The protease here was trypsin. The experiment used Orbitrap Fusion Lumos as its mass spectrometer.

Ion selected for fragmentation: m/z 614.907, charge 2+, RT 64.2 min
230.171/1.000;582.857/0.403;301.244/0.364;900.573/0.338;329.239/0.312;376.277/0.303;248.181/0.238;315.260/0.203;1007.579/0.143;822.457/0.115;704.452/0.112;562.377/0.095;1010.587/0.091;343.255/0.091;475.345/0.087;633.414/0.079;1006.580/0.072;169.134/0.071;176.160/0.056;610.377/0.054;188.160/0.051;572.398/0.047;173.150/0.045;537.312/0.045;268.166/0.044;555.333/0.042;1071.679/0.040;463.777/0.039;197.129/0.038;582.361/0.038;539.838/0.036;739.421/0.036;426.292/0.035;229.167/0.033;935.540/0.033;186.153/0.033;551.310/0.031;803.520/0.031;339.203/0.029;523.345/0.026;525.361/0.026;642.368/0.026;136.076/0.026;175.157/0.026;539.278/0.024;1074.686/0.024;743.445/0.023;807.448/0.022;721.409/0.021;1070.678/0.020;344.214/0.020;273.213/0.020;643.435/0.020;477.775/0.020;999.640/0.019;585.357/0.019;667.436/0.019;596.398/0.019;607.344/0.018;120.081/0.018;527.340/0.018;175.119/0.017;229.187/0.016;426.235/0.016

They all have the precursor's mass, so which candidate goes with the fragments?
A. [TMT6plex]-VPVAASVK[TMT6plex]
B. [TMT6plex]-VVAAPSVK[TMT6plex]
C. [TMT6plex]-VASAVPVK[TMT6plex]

The answer is A, [TMT6plex]-VPVAASVK[TMT6plex].

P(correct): 99%
What each peak is:
376.28 y(1)
475.35 y(2)
562.38 y(3)
633.41 y(4)
704.45 y(5)
803.52 y(6)
900.57 y(7)
329.24 b(1)
426.29 b(2)
525.36 b(3)
596.40 b(4)
667.44 b(5)
344.21 y(5)-17(2+)
301.24 a(1)
268.17 PVA internal
339.20 PVAA internal
426.24 PVAAS internal
230.17 whole tag